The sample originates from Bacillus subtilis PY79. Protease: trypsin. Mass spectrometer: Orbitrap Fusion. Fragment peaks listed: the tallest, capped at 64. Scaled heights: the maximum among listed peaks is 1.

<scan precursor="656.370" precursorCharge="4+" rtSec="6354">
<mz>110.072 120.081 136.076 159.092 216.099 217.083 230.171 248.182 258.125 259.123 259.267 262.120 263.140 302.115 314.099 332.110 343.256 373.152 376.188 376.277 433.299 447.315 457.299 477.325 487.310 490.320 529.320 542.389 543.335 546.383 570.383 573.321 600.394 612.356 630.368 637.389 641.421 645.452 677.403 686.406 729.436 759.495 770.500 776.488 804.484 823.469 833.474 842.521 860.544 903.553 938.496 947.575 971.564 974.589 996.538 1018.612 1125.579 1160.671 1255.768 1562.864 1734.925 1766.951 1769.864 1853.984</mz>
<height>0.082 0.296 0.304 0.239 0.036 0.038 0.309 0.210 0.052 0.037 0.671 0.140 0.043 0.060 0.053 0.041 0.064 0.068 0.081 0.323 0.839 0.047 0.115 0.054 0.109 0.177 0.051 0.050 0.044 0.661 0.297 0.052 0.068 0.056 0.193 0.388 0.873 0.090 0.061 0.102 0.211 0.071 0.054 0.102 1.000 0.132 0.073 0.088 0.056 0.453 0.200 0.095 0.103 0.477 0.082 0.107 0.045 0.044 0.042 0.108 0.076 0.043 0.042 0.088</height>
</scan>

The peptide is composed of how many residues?
20 residues in total.

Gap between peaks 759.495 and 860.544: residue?
Taking the difference yields 101.049, in agreement with threonine (T), residue mass 101.048.

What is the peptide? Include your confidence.
(tmt)-INLAYVAWDSEIASTNVIGK(tmt)
Certainty: 0.99

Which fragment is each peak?
136.076 [immonium Y]; 159.092 [immonium W]; 216.099 [internal TN]; 217.083 [internal SE]; 230.171 [intact tag]; 258.125 [internal AW]; 263.140 [internal YV]; 302.115 [internal WD]; 314.099 [internal DSE-18]; 332.110 [internal DSE]; 343.256 [b1]; 373.152 [internal AWD]; 376.277 [y1]; 433.299 [y2]; 457.299 [b2]; 542.389 [a3]; 546.383 [y3]; 570.383 [b3]; 641.421 [b4]; 645.452 [y4]; 759.495 [y5]; 776.488 [a5]; 804.484 [b5]; 860.544 [y6]; 903.553 [b6]; 947.575 [y7]; 974.589 [b7]; 1018.612 [y8]; 1160.671 [b8]

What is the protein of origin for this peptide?
Glycine betaine-binding protein OpuAC (opuAC, P46922), residues 192 to 211.

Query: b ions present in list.
b1, b2, b3, b4, b5, b6, b7 and b8.

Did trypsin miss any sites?
None.

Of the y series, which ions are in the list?
y1, y2, y3, y4, y5, y6, y7 and y8.